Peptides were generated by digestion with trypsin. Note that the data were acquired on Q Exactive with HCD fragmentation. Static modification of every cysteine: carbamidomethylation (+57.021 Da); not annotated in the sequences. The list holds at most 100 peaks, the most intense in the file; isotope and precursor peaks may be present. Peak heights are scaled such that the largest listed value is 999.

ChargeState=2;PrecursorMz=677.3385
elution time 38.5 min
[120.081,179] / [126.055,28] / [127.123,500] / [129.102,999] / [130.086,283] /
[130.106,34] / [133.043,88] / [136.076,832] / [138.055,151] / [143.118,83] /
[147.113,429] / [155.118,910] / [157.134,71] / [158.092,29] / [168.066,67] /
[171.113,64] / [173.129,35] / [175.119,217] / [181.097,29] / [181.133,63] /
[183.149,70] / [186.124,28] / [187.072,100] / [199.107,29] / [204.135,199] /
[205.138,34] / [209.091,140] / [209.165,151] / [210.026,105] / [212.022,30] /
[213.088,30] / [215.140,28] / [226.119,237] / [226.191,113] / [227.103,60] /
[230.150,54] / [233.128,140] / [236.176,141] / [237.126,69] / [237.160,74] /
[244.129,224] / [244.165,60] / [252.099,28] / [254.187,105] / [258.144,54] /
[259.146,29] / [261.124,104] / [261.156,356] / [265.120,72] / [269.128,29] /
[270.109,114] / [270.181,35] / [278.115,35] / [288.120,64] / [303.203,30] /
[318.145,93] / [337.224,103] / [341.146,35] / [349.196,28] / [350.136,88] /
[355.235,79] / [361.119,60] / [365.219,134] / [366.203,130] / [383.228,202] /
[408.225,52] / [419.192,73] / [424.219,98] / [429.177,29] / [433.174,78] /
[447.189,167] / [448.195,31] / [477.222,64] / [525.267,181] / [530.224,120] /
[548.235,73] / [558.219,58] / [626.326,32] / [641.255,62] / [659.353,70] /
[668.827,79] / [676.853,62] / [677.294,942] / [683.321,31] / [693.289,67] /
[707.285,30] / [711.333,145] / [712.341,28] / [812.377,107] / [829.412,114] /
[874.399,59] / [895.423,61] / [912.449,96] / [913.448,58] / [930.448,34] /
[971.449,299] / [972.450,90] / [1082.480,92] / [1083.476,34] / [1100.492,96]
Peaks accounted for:
y1 147.11
y2 261.16
y3 424.22
y4 525.27
y6 711.33
y7 874.40
y8 971.45
y9 1100.49
b1 155.12
b2 254.19
b3 383.23
b7 829.41
y1-18 129.10
y1-17 130.09
y2-17 244.13
y8-18^2+ 477.22
y9-18 1082.48
b2-18 236.18
b2-17 237.16
b3-18 365.22
b3-17 366.20
b5-17 626.33
b7-17 812.38
b8-18 912.45
a1 127.12
a2 226.19
a3 355.24
p-17^2+ 668.83
internal GE 187.07
internal EP-28 199.11
internal EP-18 209.09
internal EP 227.10
internal PY-28 233.13
internal TY-28 237.13
internal PY 261.12
internal TY 265.12
internal GET-18 270.11
internal YN 278.12
internal GET 288.12
internal PYG 318.15
internal YGE 350.14
internal EPYG 447.19
internal PYGET 548.24
imm Y 136.08
y1-18 isotope 130.11
internal EPYG isotope 448.20
y6 isotope 712.34
b8-18 isotope 913.45
y8 isotope 972.45
y9-18 isotope 1083.48
Proposed sequence: (+26.02)-KVEPYGETYNK 0.90
Mods: an acetaldehyde adduct on the N-terminus | Monoisotopic mass: 1352.6612 Da | Error: +0.9 ppm | Intensity explained: 67% | Measured neutral mass: 1352.662 Da